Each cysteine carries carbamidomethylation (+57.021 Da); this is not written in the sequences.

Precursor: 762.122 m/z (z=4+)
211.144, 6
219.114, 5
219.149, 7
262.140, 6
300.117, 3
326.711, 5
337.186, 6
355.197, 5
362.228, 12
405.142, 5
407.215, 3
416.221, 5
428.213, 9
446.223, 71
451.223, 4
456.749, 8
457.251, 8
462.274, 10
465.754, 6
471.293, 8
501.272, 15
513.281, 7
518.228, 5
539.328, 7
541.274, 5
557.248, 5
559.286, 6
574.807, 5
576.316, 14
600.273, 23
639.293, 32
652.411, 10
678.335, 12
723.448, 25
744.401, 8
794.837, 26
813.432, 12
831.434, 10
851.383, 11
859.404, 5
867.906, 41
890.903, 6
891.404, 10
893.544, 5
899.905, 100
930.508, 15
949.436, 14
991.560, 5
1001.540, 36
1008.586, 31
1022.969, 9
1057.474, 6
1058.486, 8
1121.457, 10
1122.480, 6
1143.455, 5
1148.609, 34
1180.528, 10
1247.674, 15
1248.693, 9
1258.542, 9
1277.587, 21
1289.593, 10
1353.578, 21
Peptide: KIGYNPASVAFVPISGWHGDNM(ox)LEPSDK
Assignment confidence: confident, 99%
Modified residues: oxidation on M22; Chemical formula: C137H205N35O42S; Calculated monoisotopic mass: 3044.4702 Da; Intensity explained: 69%; Cleavages seen: 15 of 27; Observed mass: 3044.459 Da
Fragment matches:
- int PI, 211.144
- int AF, 219.114
- y2, 262.140
- int PSD, 300.117
- b6++, 337.186
- int PASV, 355.197
- b8-H2O++, 407.215
- b8++, 416.221
- y4-H2O, 428.213
- y4, 446.223
- b9-H2O++, 456.749
- b9-H2O++ isotope, 457.251
- b4, 462.274
- b9++, 465.754
- b10++, 501.272
- int PISGW, 541.274
- b5-NH3, 559.286
- b11++, 574.807
- b5, 576.316
- y16+++, 600.273
- int PISGWH, 678.335
- b7, 744.401
- y14++, 794.837
- b8-H2O, 813.432
- b8, 831.434
- y15++, 851.383
- y16-CH4SO++, 867.906
- y16-H2O++, 890.903
- y16-H2O++ isotope, 891.404
- y16++, 899.905
- b9, 930.508
- y8, 949.436
- b10, 1001.540
- y18++, 1022.969
- y10-CH4SO, 1057.474
- y19++, 1058.486
- b11, 1148.609
- b12, 1247.674
- y11, 1258.542
Further peaks fit a co-eluting peptide: RTAPIIAVADPPYGFQDYYK (3+), giving b5 539.328, b6 652.411, b7 723.448, b10 1008.586, y9 1180.528, y10 1277.587

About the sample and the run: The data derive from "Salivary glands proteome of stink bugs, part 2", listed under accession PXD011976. The sample analysed here came from Nezara viridula. Experimental condition: material: salivary glands; sex and stage: mature female; extract: soluble protein extract, trypsin digest. Cleaved with trypsin. Instrument | Q Exactive Plus.